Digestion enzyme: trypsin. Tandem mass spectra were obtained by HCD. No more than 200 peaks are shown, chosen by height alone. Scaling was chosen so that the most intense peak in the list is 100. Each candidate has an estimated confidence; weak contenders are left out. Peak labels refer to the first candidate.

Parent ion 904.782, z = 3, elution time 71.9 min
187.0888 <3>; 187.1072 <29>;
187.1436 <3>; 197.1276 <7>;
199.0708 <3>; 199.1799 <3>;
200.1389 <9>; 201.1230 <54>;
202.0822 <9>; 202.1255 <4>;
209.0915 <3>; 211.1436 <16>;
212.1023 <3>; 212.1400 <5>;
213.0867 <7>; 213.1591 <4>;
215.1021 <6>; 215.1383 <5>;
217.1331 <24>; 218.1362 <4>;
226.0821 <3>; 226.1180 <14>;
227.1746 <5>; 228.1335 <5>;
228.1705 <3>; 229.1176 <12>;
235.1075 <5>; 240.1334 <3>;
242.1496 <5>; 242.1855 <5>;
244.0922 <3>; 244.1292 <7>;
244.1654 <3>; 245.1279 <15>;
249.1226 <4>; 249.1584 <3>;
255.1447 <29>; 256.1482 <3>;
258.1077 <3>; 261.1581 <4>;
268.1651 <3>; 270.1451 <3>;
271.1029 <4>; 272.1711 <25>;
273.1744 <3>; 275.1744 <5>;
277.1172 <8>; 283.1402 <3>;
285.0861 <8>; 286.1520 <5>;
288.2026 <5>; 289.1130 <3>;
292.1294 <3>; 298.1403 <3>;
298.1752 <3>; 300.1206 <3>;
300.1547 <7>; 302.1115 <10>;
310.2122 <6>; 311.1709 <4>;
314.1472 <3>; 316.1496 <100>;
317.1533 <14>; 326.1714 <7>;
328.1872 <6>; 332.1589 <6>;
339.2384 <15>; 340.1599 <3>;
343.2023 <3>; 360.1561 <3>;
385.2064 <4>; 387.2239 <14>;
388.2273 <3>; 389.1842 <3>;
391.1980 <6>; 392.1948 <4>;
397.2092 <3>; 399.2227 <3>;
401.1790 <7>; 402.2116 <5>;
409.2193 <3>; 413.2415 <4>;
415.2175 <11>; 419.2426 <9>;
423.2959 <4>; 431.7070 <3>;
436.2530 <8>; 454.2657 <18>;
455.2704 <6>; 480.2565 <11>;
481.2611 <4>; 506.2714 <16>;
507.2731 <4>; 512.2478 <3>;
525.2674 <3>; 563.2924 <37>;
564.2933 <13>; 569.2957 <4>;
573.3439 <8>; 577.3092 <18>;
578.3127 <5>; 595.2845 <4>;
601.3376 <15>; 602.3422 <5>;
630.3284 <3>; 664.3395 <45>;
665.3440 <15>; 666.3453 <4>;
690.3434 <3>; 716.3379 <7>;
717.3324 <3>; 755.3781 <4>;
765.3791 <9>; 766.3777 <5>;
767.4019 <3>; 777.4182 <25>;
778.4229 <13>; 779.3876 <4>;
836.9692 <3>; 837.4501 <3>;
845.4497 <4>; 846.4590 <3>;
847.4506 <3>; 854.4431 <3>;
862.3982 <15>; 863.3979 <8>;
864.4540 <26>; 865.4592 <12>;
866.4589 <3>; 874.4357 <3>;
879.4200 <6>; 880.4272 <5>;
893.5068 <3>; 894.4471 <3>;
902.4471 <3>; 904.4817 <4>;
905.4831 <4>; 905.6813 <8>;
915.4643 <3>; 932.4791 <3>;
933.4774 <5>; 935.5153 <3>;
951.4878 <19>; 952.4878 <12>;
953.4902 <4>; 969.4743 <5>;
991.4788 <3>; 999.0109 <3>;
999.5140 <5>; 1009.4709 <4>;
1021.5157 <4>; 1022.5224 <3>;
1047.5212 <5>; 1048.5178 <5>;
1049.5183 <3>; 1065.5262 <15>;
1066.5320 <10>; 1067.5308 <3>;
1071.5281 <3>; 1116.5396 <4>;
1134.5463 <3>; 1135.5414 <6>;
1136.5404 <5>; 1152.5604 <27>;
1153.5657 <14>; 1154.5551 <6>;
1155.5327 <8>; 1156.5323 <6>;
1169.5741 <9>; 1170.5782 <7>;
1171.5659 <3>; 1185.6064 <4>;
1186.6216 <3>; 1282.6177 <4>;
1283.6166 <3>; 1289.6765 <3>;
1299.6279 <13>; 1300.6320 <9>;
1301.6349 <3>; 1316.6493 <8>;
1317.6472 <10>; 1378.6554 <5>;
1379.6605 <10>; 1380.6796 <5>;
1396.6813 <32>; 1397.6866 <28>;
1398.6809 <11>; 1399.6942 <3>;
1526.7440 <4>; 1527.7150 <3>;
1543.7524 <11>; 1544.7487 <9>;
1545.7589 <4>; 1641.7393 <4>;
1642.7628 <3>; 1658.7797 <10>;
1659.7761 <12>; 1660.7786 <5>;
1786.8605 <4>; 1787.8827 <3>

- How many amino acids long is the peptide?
  Its length is 24 residues.

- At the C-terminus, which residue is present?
  Arginine (R)

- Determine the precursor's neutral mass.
  2711.324 Da, which is the difference m/z − 1.00728 multiplied by 3.

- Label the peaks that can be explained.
  y2 at 272.1711 | y3 at 419.2426 | y4 at 506.2714 | y5 at 577.3092 | y6 at 664.3395 | y7 at 777.4182 | y8 at 864.4540 | y9 at 951.4878 | y10 at 1065.5262 | y11 at 1152.5604 | y12 at 1299.6279 | y13 at 1396.6813 | y14 at 1543.7524 | y15 at 1658.7797 | y16 at 1786.8605 | y18²⁺ at 999.0109 | b2 at 201.1230 | b3 at 316.1496 | b4 at 415.2175 | b10 at 1169.5741 | b11 at 1316.6493 | y2-NH3 at 255.1447 | y3-NH3 at 402.2116 | y4-NH3²⁺ at 245.1279 | y9-H2O at 933.4774 | y10-H2O at 1047.5212 | y11-H2O at 1134.5463 | y11-NH3 at 1135.5414 | y13-NH3 at 1379.6605 | y15-NH3 at 1641.7393 | b3-H2O at 298.1403 | b4-H2O at 397.2092 | a4 at 387.2239 | DV-CO internal at 187.1072 | SN internal at 202.0822 | PL internal at 211.1436 | DP internal at 213.0867 | DV internal at 215.1021 | LD internal at 229.1176 | FS internal at 235.1075 | LK internal at 242.1855 | KD internal at 244.1292 | SNS-H2O internal at 271.1029 | VW internal at 286.1520 | SNS internal at 289.1130 | WD internal at 302.1115 | PFS-H2O internal at 314.1472 | DPL internal at 326.1714 | LDV internal at 328.1872 | PFS internal at 332.1589 | PLK internal at 339.2384 | DFP internal at 360.1561 | KDF internal at 391.1980 | FPF internal at 392.1948 | DVW internal at 401.1790 | DPLK internal at 454.2657 | WDPL internal at 512.2478 | b2 isotope at 202.1255 | y2-NH3 isotope at 256.1482 | y2 isotope at 273.1744 | b3 isotope at 317.1533 | a4 isotope at 388.2273 | DPLK internal isotope at 455.2704 | y4 isotope at 507.2731 | y5 isotope at 578.3127 | y6 isotope at 665.3440 | y6 2nd isotope at 666.3453 | y7 isotope at 778.4229 | y8 isotope at 865.4592 | y8 2nd isotope at 866.4589 | y9 isotope at 952.4878 | y9 2nd isotope at 953.4902 | y18²⁺ isotope at 999.5140 | y10-H2O isotope at 1048.5178 | y10-H2O 2nd isotope at 1049.5183 | y10 isotope at 1066.5320 | y10 2nd isotope at 1067.5308 | y11-NH3 isotope at 1136.5404 | y11 isotope at 1153.5657 | b10 isotope at 1170.5782 | y12 isotope at 1300.6320 | y12 2nd isotope at 1301.6349 | b11 isotope at 1317.6472 | y13 isotope at 1397.6866 | y13 2nd isotope at 1398.6809 | y13 3rd isotope at 1399.6942 | y14 isotope at 1544.7487 | y14 2nd isotope at 1545.7589 | y15 isotope at 1659.7761 | y15 2nd isotope at 1660.7786

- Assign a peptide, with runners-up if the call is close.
  - SLDVWDPLKDFPFSNSSLSASFPR (0.99)

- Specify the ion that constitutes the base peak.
  Ion b3 is the peak at m/z 316.1496: the first 3 residues (SLD), charge 1+.